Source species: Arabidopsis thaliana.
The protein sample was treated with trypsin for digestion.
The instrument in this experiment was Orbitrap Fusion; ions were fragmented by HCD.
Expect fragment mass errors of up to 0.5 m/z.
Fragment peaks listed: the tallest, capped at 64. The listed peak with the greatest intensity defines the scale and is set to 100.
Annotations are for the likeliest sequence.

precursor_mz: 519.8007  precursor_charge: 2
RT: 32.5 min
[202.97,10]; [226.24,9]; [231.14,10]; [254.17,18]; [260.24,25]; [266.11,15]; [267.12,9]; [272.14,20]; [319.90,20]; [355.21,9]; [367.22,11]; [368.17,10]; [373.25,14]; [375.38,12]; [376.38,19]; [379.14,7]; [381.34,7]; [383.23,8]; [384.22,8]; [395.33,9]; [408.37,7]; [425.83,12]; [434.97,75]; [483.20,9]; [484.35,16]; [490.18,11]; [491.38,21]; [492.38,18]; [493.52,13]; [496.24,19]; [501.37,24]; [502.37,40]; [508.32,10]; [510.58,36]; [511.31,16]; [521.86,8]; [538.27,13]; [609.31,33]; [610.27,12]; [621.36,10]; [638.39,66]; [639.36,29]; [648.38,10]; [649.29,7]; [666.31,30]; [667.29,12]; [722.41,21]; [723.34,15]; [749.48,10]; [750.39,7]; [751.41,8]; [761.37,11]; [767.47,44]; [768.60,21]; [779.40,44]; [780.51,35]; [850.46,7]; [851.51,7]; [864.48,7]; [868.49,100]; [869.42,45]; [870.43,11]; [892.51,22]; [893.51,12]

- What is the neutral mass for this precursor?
  From (m/z − 1.00728) × 2 we get 1037.587 Da.

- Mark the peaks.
  260.24 is y2 +LK; 373.25 is y3 +L; 501.37 is y4 +Q; 638.39 is y5 +H; 319.90 is y5²⁺; 767.47 is y6 +E; 868.49 is y7 +T; 434.97 is y7²⁺; 491.38 is y8²⁺ +L; 272.14 is b3 +GLT; 538.27 is b5 +EH; 666.31 is b6 +Q; 779.40 is b7 +L; 892.51 is b8 +L; 484.35 is y4-NH3; 621.36 is y5-NH3; 850.46 is y7-H2O; 851.51 is y7-NH3; 254.17 is b3-H2O; 383.23 is b4-H2O; 648.38 is b6-H2O; 761.37 is b7-H2O; 751.41 is a7; 864.48 is a8; 510.58 is parent-H2O²⁺; 639.36 is y5 iso1; 667.29 is b6 iso1; 768.60 is y6 iso1; 869.42 is y7 iso1; 893.51 is b8 iso1

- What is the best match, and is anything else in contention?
  - GLTEHQLLK, probability 99%

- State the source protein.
  Small ribosomal subunit protein uS4c (rps4, P56799), residues 59 to 67.

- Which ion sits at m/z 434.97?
  The signal at m/z 434.97 corresponds to y7²⁺, namely the last 7 residues (TEHQLLK), charge 2+.